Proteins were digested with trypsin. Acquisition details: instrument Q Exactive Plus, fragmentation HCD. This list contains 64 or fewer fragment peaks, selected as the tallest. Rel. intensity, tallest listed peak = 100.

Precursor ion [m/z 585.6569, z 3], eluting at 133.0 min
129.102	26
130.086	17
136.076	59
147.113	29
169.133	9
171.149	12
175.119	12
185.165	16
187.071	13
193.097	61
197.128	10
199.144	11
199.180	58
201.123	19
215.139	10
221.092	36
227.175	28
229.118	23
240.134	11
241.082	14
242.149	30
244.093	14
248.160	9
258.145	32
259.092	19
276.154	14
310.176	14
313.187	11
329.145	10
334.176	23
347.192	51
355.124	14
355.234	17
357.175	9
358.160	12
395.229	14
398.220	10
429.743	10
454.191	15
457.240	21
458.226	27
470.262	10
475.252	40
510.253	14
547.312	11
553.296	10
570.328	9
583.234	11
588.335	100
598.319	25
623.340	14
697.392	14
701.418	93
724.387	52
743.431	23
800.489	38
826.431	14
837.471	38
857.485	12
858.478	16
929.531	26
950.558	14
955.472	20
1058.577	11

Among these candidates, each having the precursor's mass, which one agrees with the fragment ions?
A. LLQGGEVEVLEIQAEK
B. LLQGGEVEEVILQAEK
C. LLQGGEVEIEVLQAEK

Choice B, LLQGGEVEEVILQAEK. Counting the matched b and y ions gives 12 for A, 15 for B and 12 for C.

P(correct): 0.99
Assigned peaks: 147.113 = y1, 276.154 = y2, 347.192 = y3, 475.252 = y4, 588.335 = y5, 701.418 = y6, 800.489 = y7, 929.531 = y8, 1058.577 = y9, 227.175 = b2, 355.234 = b3, 598.319 = b6, 697.392 = b7, 826.431 = b8, 955.472 = b9, 129.102 = y1-18, 130.086 = y1-17, 258.145 = y2-18, 457.240 = y4-18, 458.226 = y4-17, 570.328 = y5-18, 395.229 = b4-17, 199.180 = a2, 187.071 = internal GE, 201.123 = internal EV-28, 229.118 = internal EV, 241.082 = internal EE-18, 242.149 = internal LQ, 244.093 = internal GGE, 259.092 = internal EE, 313.187 = internal LQA, 329.145 = internal QAE, 358.160 = internal EVE